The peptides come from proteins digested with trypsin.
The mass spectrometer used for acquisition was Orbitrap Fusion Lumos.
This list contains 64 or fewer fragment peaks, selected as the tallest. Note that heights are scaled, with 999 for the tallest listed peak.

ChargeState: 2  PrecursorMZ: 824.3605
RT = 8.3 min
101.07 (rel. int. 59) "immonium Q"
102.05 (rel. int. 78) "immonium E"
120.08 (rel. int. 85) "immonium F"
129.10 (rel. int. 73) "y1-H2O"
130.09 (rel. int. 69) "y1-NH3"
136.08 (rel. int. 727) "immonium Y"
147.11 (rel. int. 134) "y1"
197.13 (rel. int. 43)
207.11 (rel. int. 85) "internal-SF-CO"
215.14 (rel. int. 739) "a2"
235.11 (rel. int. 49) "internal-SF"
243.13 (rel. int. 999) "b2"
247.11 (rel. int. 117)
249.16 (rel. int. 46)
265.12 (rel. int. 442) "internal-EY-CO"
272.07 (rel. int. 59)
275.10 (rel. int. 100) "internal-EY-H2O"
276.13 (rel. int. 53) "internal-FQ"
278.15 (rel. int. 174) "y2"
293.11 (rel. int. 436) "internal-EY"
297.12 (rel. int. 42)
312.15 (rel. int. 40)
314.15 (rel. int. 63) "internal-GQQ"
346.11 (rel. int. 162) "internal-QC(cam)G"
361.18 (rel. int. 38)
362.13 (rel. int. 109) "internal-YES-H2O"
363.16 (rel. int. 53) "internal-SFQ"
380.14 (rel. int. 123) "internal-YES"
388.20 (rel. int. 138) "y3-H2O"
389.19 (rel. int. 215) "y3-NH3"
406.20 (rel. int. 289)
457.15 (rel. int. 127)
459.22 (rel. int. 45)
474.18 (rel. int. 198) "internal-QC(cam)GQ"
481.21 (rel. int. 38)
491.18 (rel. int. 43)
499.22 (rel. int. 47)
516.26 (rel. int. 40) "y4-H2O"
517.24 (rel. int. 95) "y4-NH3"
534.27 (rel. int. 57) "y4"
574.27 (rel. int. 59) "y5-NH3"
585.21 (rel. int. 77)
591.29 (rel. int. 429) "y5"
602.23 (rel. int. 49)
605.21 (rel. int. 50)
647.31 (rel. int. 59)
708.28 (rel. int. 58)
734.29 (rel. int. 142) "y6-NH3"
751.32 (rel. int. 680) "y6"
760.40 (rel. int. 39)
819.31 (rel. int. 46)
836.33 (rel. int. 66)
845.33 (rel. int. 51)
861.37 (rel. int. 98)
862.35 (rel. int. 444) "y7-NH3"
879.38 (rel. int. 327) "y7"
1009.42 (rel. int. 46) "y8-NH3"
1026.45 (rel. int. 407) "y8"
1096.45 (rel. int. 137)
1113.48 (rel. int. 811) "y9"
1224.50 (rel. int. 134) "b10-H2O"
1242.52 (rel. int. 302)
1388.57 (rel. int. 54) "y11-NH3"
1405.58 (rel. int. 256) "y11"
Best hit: LEYESFQC(cam)GQQMK
Estimated confidence: 99%
Also possible: none
Modifications: carbamidomethylation on C8
Molecular formula: C70H106N18O24S2
Precursor error: -0.3 ppm
Matched intensity: 82%
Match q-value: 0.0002
Observed mass: 1646.706 Da
Order not shown by the fragments: L1-E2, Y3-E4